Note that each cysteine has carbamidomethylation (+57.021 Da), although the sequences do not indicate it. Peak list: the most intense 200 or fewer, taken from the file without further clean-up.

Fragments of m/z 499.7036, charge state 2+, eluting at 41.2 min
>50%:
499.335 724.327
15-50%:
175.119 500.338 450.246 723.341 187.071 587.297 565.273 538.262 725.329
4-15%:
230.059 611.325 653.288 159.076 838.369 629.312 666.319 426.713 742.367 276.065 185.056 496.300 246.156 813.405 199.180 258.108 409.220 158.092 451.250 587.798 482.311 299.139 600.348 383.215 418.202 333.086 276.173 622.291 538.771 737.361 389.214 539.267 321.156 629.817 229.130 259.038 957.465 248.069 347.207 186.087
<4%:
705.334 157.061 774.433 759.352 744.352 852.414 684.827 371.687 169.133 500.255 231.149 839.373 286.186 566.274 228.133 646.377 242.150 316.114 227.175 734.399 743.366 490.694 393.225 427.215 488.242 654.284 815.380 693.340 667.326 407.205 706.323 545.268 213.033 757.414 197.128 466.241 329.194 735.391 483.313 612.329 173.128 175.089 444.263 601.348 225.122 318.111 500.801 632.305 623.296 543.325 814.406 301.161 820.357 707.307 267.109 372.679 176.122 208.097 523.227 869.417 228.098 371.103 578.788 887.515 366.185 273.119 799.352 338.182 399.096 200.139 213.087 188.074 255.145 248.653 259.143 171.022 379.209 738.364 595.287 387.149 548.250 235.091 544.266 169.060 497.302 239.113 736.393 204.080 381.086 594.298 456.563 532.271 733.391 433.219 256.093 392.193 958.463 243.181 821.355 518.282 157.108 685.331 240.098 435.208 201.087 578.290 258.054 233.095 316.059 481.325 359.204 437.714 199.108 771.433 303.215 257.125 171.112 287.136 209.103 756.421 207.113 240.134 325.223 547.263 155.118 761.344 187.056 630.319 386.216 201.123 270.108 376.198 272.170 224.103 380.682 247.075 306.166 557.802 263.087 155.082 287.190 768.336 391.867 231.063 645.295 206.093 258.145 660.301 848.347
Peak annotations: y1+ +R (175.119), y2+ +A (246.156), y3+ +F (393.225), y4+ +G (450.246), y5+ +D (565.273), y6+ +T (666.319), y7+ +G (723.341), y8+ +D (838.369), b2+ +CD (276.065), b3+ +G (333.086), y1-H2O+ (157.108), y1-NH3+ (158.092), y2-NH3+ (229.130), y3-NH3+ (376.198), y4-NH3+ (433.219), y5-H2O+ (547.263), y5-NH3+ (548.250), y7-H2O+ (705.334), y8-H2O+ (820.357), b2-H2O+ (258.054), a2+ (248.069), prec-H2O++ (490.694), y1+ 13C (176.122), y4+ 13C (451.250), y5+ 13C (566.274), y6+ 13C (667.326), y8-H2O+ 13C (821.355), y8+ 13C (839.373)
Sequence: CDGTDGFAR (confidence 0.99)
Theoretical neutral mass: 997.3923 Da | Error: +0.3 ppm | Intensity explained: 23% | Backbone bonds with an ion: 8 of 8 | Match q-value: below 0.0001 | From protein: Uncharacterized protein (SPO0504a, V5V0I8) | Location: 123-131 | Order taken from the database: none

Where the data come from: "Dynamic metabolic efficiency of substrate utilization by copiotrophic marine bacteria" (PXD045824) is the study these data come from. Species listed for the study: Alteromonas macleodii and Ruegeria pomeroyi DSS-3. The sample was digested using trypsin. The mass spectrometer used for acquisition was Orbitrap Fusion.